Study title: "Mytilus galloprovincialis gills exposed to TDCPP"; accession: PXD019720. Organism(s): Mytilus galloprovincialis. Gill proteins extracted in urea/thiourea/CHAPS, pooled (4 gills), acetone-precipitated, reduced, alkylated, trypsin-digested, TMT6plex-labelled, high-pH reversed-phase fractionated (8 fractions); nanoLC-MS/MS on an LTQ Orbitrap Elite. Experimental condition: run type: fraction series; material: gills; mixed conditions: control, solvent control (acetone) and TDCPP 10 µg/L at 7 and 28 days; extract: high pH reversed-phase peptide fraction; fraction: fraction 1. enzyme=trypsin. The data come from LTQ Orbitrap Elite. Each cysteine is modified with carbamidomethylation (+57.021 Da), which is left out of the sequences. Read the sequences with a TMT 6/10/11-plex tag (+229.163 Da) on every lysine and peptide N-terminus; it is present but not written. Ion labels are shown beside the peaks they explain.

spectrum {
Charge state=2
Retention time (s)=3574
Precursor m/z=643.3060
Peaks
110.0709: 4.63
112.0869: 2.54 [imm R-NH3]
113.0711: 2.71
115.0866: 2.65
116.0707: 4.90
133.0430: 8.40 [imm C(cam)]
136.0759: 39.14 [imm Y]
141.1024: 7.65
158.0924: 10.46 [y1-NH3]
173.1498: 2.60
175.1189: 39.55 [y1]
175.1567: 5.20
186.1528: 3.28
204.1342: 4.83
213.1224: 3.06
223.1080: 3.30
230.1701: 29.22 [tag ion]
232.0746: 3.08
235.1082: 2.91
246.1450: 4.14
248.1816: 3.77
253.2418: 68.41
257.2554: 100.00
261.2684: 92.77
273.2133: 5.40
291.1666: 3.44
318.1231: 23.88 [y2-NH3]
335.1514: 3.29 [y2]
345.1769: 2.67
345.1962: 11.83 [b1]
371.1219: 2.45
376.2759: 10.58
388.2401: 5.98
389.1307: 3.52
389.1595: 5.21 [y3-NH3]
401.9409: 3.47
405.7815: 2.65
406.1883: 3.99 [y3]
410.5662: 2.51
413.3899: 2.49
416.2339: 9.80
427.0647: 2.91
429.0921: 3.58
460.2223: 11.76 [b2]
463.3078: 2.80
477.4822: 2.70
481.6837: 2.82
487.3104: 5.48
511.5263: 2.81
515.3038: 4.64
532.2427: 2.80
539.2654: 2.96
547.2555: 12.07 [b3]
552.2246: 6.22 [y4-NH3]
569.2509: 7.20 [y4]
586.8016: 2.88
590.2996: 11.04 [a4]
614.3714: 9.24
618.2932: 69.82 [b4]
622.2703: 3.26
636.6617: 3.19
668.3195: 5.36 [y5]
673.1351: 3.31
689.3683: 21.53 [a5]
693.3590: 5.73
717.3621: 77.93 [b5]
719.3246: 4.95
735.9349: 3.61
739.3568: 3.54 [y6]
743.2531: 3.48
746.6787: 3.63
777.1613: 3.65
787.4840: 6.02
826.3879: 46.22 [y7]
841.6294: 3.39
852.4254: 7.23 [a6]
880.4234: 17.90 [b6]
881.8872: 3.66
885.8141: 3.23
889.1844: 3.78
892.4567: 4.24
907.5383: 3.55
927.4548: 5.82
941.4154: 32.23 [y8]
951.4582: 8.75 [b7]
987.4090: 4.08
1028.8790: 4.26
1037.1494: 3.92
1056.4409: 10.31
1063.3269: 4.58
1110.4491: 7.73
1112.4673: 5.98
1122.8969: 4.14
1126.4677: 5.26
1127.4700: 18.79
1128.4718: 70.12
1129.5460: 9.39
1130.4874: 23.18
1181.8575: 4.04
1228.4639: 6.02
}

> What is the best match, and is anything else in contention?
DDSAVYACR (prob. 0.99)

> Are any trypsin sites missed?
None were missed.

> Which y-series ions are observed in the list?
y1, y2, y3, y4, y5, y6, y7 and y8.

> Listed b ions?
b1, b2, b3, b4, b5, b6 and b7.

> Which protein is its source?
Papilin (MGAL_10B083618, A0A8B6GNB5), residues 25 to 33.